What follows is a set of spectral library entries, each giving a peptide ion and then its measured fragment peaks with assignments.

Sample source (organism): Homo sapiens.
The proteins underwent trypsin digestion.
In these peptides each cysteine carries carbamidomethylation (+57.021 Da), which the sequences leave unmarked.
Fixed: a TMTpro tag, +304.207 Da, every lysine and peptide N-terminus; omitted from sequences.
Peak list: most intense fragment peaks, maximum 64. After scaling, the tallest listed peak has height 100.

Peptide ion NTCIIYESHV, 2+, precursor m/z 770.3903
110.072=100.0 (imm(H))
136.076=22.8 (imm(Y))
138.066=2.9
156.077=7.8
158.092=1.7
175.119=2.6
179.093=4.1
197.103=10.4 (internal SH-CO)
207.088=3.7 (internal SH-H2O)
209.140=8.2
225.098=31.1 (internal SH)
230.170=7.7
237.135=8.2 (y_2-H2O)
243.109=3.9
249.160=2.3 (internal IY-CO)
255.145=39.1 (y_2)
265.118=2.7 (internal YE-CO)
269.169=5.5
277.155=2.7 (internal IY)
286.162=3.1
293.113=5.6 (internal YE)
295.167=3.6
305.215=6.4 (intact tag)
319.172=5.2
324.166=4.7 (y_3-H2O)
326.674=2.4
336.130=4.3 (internal ESH-H2O)
340.672=3.0
342.177=17.5 (y_3)
351.709=6.4
354.141=3.1 (internal ESH)
362.135=2.4 (internal YES-H2O)
375.170=2.5 (internal TCI)
380.147=1.8 (internal YES)
397.213=5.2
419.258=12.2 (b_1)
453.211=3.6 (y_4-H2O)
453.756=2.3
471.223=2.9 (y_4)
489.209=2.4
517.203=2.0 (internal YESH)
519.322=6.3
520.305=8.1 (b_2)
530.326=2.9
589.327=11.0
611.277=10.3
629.396=3.5
634.284=4.7 (y_5)
652.341=8.1 (a_3)
662.326=2.4 (b_3-H2O)
680.336=45.1 (b_3)
702.410=5.5
765.425=15.7 (a_4)
792.423=1.8
793.420=56.9 (b_4)
878.510=5.0 (a_5)
906.504=34.7 (b_5)
1041.572=2.5 (a_6)
1069.568=9.6 (b_6)
1198.609=6.5 (b_7)
1267.625=3.1 (b_8-H2O)
1285.641=2.3 (b_8)
1378.679=4.6
1382.689=5.1
How sure: confident, 99%

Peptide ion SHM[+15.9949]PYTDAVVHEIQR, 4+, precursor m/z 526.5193
110.072=100.0 (imm(H))
111.056=4.2
111.073=5.3 (imm(H) isotope)
116.071=2.5
136.076=14.8 (imm(Y))
158.092=2.8 (y_1-NH3)
166.061=2.6
175.119=19.1 (y_1)
181.097=2.8
217.082=6.4 (internal TD)
230.170=3.7
233.128=31.0 (internal PY-CO)
237.135=6.6 (internal VH)
239.114=4.0 (internal HE-CO)
261.123=11.0 (internal PY)
265.118=3.0 (internal YT)
267.109=9.4 (internal HE)
286.152=5.0 (y_2-NH3)
288.119=9.5 (internal TDA)
303.177=6.1 (y_2)
305.214=8.3 (intact tag)
344.159=3.5 (internal PYT-H2O)
362.171=2.9 (internal PYT)
362.182=2.7 (internal HEI-H2O)
364.252=6.0 (a_1)
366.177=5.3 (internal VHE)
374.236=7.1
380.145=3.3 (internal YTD)
380.193=3.4 (internal HEI)
391.264=2.5
392.246=42.1 (b_1)
416.262=19.4 (y_3)
418.298=4.0
451.320=3.2
459.188=2.8
477.198=9.4 (internal PYTD)
483.300=11.2
501.311=77.8 (a_2)
505.331=2.9
511.295=11.5 (b_2-H2O)
520.239=2.9
529.305=78.3 (b_2)
545.305=25.3 (y_4)
548.235=6.2 (internal PYTDA)
548.373=4.5
612.342=14.2 (b_3-CH4SO)
635.402=3.0
676.341=23.4 (b_3)
682.363=51.8 (y_5)
773.362=2.5
781.432=25.8 (y_6)
880.499=6.5 (y_7)
897.589=3.8
908.463=4.2 (a_5)
936.456=2.5 (b_5)
951.536=9.1 (y_8)
1066.564=6.0 (y_9)
1088.532=18.3 (b_7-CH4SO)
1152.532=11.4 (b_7)
1159.571=10.0 (b_8-CH4SO)
1167.612=8.2 (y_10)
1223.569=5.2 (b_8)
1258.638=3.6 (b_9-CH4SO)
1329.665=3.6
How sure: confident, 99%

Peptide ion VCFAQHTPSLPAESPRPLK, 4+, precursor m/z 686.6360
101.071=8.4 (imm(Q))
110.072=100.0 (imm(H))
120.081=19.6 (imm(F))
157.097=3.2 (internal PS-CO)
166.098=4.3
167.093=16.5
169.097=4.2 (internal PA)
176.082=2.6
183.149=4.1 (internal LP-CO)
185.092=9.6 (internal PS)
193.109=6.1
195.088=4.9
199.108=2.9 (internal TP)
211.119=3.6 (internal HT-CO)
211.144=2.5 (internal LP)
220.119=2.4
221.103=7.6 (internal HT-H2O)
230.170=8.7
239.114=12.6 (internal HT)
249.098=4.4
266.125=2.6 (internal QH)
268.129=2.8
280.112=2.3
280.166=4.2
298.140=3.1 (internal PAE)
305.215=6.2 (intact tag)
376.288=4.5 (a_1)
379.143=2.8 (internal CFA)
388.288=2.3
404.283=17.8 (b_1)
451.320=10.9 (y_1)
473.304=3.8
564.314=23.0 (b_2)
577.363=3.7
618.415=3.3
620.373=4.2
661.456=7.3 (y_3)
676.432=2.7
683.388=4.8 (a_3)
711.382=21.3 (b_3)
782.419=25.3 (b_4)
799.449=4.9
882.483=4.9 (a_5)
897.585=2.5 (y_5-NH3)
910.478=28.3 (b_5)
914.610=3.5 (y_5)
945.606=3.6
1001.643=9.2 (y_6)
1002.516=2.6
1019.541=5.6 (a_6)
1047.537=6.9 (b_6)
1102.580=4.3
1120.589=2.9 (a_7)
1143.659=3.4
1148.585=5.7 (b_7)
1298.775=23.4 (y_9)
1372.843=6.4
1411.858=2.8 (y_10)
1435.808=2.7
1498.891=3.3 (y_11)
1507.836=2.8
1595.946=20.8 (y_12)
1696.994=2.6 (y_13)
2726.514=2.4
How sure: confident, 99%

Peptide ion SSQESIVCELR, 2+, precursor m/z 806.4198
110.071=14.2
112.087=5.3 (imm(R-NH3))
115.086=3.0
116.070=3.6
120.081=3.4
156.111=3.5
158.092=12.8 (y_1-NH3)
175.119=64.5 (y_1)
178.159=3.3
216.090=4.4
230.170=21.7
232.170=3.9
258.104=3.0
260.103=3.9
262.082=3.6
271.176=13.6 (y_2-NH3)
288.203=75.3 (y_2)
290.080=12.2
305.214=13.8 (intact tag)
327.129=3.8
364.252=4.7 (a_1)
382.190=3.3
389.139=4.8
392.247=22.8 (b_1)
403.151=4.0
412.684=3.6
417.215=8.0
451.319=8.6
460.248=4.3
479.278=8.3 (b_2)
538.753=9.2
560.250=9.5 (y_4-NH3)
577.278=3.9 (y_4)
607.338=10.0 (b_3)
651.281=3.6
676.346=4.9 (y_5)
708.384=4.2 (a_4)
736.378=15.0 (b_4)
743.471=3.6
797.915=10.2 (precursor-NH3++)
823.411=22.6 (b_5)
876.462=22.0 (y_7)
909.502=3.8
936.494=13.4 (b_6)
1006.505=10.7
1036.573=10.3
1134.564=8.3
1221.598=25.1
1308.628=8.6
1325.636=4.6
1365.657=9.5
1367.712=7.0
1383.669=18.8
1410.705=3.6
1423.671=3.7
1427.722=2.8
1435.683=12.1
1440.698=42.7
1452.703=27.1
1453.703=71.1
1457.720=100.0
1482.698=3.1
1483.701=9.4
1485.711=3.7
How sure: confident, 99%